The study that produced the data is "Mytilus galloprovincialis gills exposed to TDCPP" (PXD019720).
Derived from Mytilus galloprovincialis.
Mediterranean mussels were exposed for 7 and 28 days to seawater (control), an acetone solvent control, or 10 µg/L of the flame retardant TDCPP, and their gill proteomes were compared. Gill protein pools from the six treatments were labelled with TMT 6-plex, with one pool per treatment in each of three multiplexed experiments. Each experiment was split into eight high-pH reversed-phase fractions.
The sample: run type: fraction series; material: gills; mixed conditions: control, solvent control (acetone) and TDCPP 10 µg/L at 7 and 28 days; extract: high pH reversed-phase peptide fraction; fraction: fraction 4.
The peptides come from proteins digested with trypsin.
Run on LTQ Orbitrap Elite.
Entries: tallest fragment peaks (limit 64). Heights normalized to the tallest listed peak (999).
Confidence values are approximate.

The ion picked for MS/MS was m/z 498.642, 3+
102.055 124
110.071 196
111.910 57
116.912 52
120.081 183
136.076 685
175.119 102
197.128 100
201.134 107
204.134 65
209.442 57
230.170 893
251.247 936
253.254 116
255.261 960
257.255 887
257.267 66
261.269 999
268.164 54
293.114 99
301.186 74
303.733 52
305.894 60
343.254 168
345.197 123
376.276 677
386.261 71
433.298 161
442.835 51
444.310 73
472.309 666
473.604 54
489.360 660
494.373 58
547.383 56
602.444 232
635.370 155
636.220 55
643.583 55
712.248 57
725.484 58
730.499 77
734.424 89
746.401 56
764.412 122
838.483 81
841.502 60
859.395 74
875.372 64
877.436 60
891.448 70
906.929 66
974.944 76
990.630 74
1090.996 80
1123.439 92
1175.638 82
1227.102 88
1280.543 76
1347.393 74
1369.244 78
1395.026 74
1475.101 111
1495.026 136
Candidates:
1. NK(+229.16)YEQIIK(+229.16), probability 99%
Intensity explained: 36%
Bond coverage: 6 of 7
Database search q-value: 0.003
Protein match: Myosin heavy chain (MGAL_10B062845, A0A8B6EPW8)
Protein positions: 555-562
Taxon: Mytilus galloprovincialis
Ions assigned:
y1	376.28
y2	489.36
y3	602.44
y4	730.50
b2	472.31
b3	635.37
b4	764.41
b4-H2O	746.40
a2	444.31
imm. E	102.06
imm. Y	136.08
intact tag	230.17